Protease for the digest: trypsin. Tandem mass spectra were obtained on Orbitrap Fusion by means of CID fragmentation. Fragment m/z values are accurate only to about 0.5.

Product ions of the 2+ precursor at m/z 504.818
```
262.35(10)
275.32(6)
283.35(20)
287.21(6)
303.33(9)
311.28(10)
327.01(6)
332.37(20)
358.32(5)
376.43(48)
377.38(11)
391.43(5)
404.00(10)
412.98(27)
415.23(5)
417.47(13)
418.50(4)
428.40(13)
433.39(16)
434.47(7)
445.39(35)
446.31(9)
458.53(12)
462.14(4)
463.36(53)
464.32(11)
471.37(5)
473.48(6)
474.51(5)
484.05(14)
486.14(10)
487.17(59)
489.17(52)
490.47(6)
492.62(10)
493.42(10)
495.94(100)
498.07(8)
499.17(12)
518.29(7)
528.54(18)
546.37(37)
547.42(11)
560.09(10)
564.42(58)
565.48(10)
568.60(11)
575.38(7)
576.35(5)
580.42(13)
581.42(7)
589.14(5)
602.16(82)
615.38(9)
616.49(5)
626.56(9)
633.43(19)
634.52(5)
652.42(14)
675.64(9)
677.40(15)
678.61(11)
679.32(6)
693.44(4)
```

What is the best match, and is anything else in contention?
ALFLTSK(+229.16), 95%

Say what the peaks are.
332.37 = b3 | 358.32 = y1-H2O | 376.43 = y1 | 377.38 = y1 13C | 412.98 = y5++ | 445.39 = b4 | 463.36 = y2 | 464.32 = y2 13C | 495.94 = parent-H2O++ | 546.37 = b5 | 564.42 = y3 | 565.48 = y3 13C | 615.38 = b6-H2O | 616.49 = b6-H2O 13C | 633.43 = b6 | 634.52 = b6 13C | 677.40 = y4

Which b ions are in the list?
b3, b4, b5 and b6.

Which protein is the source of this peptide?
Integrin alpha-5 (Itga5, P11688), residues 563 to 569.